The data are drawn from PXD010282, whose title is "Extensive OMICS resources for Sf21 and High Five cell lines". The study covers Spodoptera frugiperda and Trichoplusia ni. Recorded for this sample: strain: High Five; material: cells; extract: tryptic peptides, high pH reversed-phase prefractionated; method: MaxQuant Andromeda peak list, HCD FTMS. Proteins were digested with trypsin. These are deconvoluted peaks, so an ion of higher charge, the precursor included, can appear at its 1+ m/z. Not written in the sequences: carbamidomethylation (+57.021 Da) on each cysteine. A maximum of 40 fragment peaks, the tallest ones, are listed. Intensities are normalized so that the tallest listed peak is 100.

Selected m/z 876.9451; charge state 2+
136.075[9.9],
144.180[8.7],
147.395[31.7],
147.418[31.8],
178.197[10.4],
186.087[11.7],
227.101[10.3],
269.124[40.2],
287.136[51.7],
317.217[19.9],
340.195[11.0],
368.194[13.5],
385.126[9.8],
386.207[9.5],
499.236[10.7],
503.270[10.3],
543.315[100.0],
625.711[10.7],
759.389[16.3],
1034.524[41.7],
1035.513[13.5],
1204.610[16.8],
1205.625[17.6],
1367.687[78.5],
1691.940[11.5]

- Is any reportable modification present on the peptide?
  No, none.

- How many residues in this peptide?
  The peptide is 17 residues long.

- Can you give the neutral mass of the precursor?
  1751.876 Da, found by subtracting 1.00728 from the m/z and multiplying the difference by 2.

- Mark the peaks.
  m/z 317.217: y(3)+
m/z 543.315: y(5)+
m/z 759.389: y(7)+
m/z 1034.524: y(10)+
m/z 1204.610: y(12)+
m/z 1367.687: y(13)+
m/z 186.087: b(2)+
m/z 287.136: b(3)+
m/z 386.207: b(4)+
m/z 269.124: b(3)-H2O+
m/z 368.194: b(4)-H2O+
m/z 136.075: immonium Y

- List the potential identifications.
  ANTVYGLGFASEPELGK, 0.99

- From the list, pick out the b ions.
  b2, b3 and b4.

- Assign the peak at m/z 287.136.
  The ion b(3)+ gives the peak at m/z 287.136; it corresponds to the first 3 residues (ANT), charge 1+.

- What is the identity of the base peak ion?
  The ion observed at m/z 543.315 is y(5)+. It represents the last 5 residues (PELGK), charge 1+.